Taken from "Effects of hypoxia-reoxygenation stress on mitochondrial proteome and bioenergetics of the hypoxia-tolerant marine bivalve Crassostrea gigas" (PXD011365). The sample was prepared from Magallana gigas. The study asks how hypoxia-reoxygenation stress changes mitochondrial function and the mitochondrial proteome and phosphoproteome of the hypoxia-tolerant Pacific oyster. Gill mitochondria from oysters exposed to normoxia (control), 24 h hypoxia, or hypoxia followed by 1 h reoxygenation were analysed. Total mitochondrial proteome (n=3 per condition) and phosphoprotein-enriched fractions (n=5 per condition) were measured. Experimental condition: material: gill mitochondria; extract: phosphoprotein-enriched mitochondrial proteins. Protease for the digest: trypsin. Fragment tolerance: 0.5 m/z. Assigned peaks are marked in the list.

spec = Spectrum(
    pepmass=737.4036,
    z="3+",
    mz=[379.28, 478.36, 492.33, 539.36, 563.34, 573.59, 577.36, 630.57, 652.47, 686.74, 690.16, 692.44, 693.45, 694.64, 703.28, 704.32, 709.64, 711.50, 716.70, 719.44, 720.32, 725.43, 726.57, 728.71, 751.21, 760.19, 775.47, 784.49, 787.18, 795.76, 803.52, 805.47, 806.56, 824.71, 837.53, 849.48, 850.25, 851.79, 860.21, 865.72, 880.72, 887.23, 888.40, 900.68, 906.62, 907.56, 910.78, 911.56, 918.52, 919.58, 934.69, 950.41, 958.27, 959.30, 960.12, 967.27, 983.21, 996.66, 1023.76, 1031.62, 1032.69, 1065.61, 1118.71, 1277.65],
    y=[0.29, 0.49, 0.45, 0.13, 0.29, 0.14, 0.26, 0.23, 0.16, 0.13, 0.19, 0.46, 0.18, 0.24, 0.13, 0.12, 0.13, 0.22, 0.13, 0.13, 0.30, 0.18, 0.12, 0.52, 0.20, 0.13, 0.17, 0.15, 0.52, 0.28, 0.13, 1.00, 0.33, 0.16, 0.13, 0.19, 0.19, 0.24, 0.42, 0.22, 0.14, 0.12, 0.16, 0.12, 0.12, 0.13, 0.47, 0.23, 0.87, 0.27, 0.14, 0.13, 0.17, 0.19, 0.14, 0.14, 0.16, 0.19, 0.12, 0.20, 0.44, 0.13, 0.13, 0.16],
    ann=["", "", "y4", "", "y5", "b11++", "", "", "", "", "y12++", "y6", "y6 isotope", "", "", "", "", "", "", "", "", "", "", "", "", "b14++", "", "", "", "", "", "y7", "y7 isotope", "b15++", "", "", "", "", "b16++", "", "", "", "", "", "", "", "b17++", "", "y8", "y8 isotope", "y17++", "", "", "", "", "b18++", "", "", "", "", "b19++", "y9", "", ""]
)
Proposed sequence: TLKPGTM[Oxidation]SIEAFLLEATIMK (probable, 90%)
Modified residues: oxidation on M7
Elemental formula: C99H168N22O30S2
Monoisotopic mass: 2209.1738 Da
Error: +6.9 ppm
Matched intensity: 41%
Backbone bonds with an ion: 11 of 19
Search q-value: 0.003
Neutral mass: 2209.189 Da
Order not shown by the fragments: T1-K3, P4-S8, I9-A11